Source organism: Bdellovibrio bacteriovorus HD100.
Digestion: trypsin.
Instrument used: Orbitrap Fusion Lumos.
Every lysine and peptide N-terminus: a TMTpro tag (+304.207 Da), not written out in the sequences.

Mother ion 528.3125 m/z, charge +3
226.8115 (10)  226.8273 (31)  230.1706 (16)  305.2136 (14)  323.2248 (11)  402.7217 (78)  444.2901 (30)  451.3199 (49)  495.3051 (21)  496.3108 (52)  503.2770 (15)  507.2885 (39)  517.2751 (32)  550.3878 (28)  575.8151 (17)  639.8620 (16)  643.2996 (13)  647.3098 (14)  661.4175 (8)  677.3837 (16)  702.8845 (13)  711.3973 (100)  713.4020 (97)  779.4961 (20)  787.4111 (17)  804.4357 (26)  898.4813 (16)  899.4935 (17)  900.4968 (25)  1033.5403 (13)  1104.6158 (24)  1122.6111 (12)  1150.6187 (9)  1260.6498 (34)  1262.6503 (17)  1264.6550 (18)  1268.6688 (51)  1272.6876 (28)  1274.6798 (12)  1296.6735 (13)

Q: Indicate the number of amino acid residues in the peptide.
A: 8 amino acid residues.

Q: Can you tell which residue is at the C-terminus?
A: Lysine, i.e. K.

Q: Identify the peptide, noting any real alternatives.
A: RPMDTQVK 99%

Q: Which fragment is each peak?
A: 305.2136 (tag ion) | 402.7217 (b4++) | 451.3199 (y1) | 517.2751 (b6++) | 550.3878 (y2) | 661.4175 (a3) | 779.4961 (y4) | 787.4111 (b4-NH3) | 804.4357 (b4) | 1033.5403 (b6) | 1122.6111 (y7)

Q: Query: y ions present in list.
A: y1, y2, y4 and y7.

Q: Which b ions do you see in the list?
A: b4 and b6.

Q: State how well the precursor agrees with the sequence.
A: The theoretical m/z is 528.3125, which gives an error of -0.1 ppm.